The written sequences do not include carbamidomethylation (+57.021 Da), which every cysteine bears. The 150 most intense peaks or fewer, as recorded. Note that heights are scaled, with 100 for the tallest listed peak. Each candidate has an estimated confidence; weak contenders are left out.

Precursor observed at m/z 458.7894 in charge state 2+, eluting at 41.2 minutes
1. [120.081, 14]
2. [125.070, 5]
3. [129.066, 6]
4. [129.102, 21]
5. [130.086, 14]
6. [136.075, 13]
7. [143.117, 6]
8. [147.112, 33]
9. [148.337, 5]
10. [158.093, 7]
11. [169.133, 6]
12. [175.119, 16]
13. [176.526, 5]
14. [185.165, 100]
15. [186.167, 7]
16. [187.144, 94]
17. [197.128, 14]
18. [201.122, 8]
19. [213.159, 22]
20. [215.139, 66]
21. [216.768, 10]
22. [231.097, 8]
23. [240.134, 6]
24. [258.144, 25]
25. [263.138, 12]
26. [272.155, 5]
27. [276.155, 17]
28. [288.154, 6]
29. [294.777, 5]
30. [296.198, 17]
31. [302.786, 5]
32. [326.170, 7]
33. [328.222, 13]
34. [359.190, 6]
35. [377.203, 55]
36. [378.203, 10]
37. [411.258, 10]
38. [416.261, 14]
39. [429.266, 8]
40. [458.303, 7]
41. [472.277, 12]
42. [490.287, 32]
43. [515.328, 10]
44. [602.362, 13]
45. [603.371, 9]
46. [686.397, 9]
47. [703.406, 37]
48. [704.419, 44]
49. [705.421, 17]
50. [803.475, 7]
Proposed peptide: IVTLLTEK (99%)
Elemental formula: C42H77N9O13; Precursor error: +0.2 ppm; Backbone bonds with an ion: 5 of 7; Taxon: Planoprotostelium fungivorum; Order not shown by the fragments: I1-V2, T3-L4
What each peak is: 147.11 -> y1 | 276.16 -> y2 | 377.20 -> y3 | 490.29 -> y4 | 704.42 -> y6 | 213.16 -> b2 | 129.10 -> y1-H2O | 130.09 -> y1-NH3 | 258.14 -> y2-H2O | 359.19 -> y3-H2O | 472.28 -> y4-H2O | 296.20 -> b3-H2O | 185.17 -> a2 | 187.14 -> TL-CO internal | 197.13 -> TL-H2O internal | 201.12 -> VT internal | 215.14 -> TL internal | 231.10 -> TE internal | 328.22 -> TLL internal | 186.17 -> a2 isotope | 378.20 -> y3 isotope | 705.42 -> y6 isotope

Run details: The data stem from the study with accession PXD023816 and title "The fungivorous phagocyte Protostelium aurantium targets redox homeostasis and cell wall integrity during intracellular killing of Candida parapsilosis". The study's record names Lodderomyces parapsilosis and Planoprotostelium fungivorum. Amoebae sonicated; granule-enriched pellet extracted with 2% acetic acid, concentrated (10 kDa filter), reduced, alkylated, precipitated, trypsin/LysC digested; nano-LC (Acclaim PepMap C18, 50 cm) on Q Exactive HF, positive mode, data-dependent Top15 HCD. The sample: material: amoeba trophozoite cytoplasmic granules; medium: 2 mM phosphate buffer with Candida parapsilosis as food; extract: 2% acetic acid extract of membrane pellet, 10 kDa concentrated. Digest: trypsin. For these measurements the instrument was Q Exactive HF.